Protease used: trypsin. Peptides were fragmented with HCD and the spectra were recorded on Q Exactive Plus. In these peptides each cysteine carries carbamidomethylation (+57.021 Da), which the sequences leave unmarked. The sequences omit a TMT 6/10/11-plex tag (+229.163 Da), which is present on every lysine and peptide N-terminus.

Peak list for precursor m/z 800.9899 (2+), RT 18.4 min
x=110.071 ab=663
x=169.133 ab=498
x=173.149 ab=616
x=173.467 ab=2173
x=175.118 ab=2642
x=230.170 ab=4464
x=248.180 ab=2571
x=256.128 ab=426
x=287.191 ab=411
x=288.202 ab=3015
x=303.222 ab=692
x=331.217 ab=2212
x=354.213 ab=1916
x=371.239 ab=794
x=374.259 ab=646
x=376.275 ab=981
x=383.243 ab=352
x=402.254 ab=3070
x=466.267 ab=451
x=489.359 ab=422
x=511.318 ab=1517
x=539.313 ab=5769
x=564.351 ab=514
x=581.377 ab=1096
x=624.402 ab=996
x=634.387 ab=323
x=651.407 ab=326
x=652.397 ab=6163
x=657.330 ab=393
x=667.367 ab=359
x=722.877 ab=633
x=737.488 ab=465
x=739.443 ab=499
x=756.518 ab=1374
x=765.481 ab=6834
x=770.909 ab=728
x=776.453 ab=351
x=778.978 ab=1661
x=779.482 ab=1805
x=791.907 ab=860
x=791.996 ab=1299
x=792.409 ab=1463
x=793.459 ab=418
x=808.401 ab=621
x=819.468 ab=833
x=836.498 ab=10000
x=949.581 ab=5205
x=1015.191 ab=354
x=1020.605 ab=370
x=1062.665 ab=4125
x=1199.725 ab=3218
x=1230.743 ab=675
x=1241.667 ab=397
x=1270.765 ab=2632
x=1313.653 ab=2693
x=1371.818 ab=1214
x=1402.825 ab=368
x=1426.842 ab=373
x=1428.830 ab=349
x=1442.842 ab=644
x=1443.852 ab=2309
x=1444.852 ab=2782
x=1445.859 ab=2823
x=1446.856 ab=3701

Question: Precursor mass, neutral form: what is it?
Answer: 1599.965 Da = 2 × (m/z − 1.00728).

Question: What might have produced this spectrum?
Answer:
1) TAHIIPGTPLPVR, firm

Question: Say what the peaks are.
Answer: 836.498 (y8); 765.481 (b5); 652.397 (b4); 539.313 (b3); 949.581 (y9); 230.170 (intact tag); 1062.665 (y10); 1199.725 (y11); 402.254 (b2); 175.118 (y1); 1270.765 (y12); 331.217 (b1); 354.213 (y3-NH3); 511.318 (a3); 581.377 (y5); 624.402 (a4); 819.468 (y8-NH3); 371.239 (y3); 303.222 (a1); 1230.743 (b10); 110.071 (immonium H); 374.259 (a2); 564.351 (y5-NH3); 739.443 (y7); 737.488 (a5); 466.267 (internal PGTPL); 256.128 (internal PGT); 1020.605 (b8); 634.387 (b4-H2O)

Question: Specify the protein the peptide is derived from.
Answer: Large ribosomal subunit protein uL11m (CTHT_0031410, G0S4L3, Chaetomium thermophilum), residues 52 to 64.

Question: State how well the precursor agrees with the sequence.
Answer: The error is -0.7 ppm, given a calculated m/z of 800.9905.

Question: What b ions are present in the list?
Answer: b1, b2, b3, b4, b5, b8 and b10.